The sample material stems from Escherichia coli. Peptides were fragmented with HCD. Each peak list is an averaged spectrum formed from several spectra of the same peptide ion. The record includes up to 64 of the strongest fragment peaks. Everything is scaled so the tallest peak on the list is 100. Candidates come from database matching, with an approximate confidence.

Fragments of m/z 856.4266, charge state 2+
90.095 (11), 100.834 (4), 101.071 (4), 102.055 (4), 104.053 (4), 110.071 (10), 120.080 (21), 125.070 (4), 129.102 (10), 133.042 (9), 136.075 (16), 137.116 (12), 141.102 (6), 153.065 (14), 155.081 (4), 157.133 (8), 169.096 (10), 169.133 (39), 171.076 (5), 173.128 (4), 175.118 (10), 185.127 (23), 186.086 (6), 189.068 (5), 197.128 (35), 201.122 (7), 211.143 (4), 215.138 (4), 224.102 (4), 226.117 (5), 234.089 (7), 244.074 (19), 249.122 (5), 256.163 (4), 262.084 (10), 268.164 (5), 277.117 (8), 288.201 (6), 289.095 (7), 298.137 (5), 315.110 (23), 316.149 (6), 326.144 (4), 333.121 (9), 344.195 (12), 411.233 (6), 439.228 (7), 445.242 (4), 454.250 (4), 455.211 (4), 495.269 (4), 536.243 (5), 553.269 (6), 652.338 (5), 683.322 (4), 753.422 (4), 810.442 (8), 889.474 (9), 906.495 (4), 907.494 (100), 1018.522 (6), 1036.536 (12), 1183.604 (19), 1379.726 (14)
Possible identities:
1. C[Carbamidomethyl]TAPVFEPGGGGINVAR[Label:13C(6)15N(4)]	99%
Mods: carbamidomethylation on C1 and a heavy SILAC label on R17; Calculated monoisotopic mass: 1710.8387 Da; Backbone bonds with an ion: 9 of 16; Organism: Escherichia coli; Order taken from the database: C1-T2, P4-V5, G10-V15
Annotation: 185.127 y1; 256.163 y2; 753.422 y8; 810.442 y9; 907.494 y10; 454.250 y10++; 1036.536 y11; 1183.604 y12; 1379.726 y14; 262.084 b2; 333.121 b3; 1018.522 y11-H2O; 244.074 b2-H2O; 315.110 b3-H2O; 133.042 a1; 234.089 a2; 141.102 int. AP-CO; 155.081 int. PG; 169.096 int. AP; 169.133 int. PV-CO; 197.128 int. PV; 249.122 int. FE-CO; 268.164 int. APV; 277.117 int. FE; 326.144 int. PGGGG; 344.195 int. PVF; 439.228 int. PGGGGI; 102.055 E immonium; 120.080 F immonium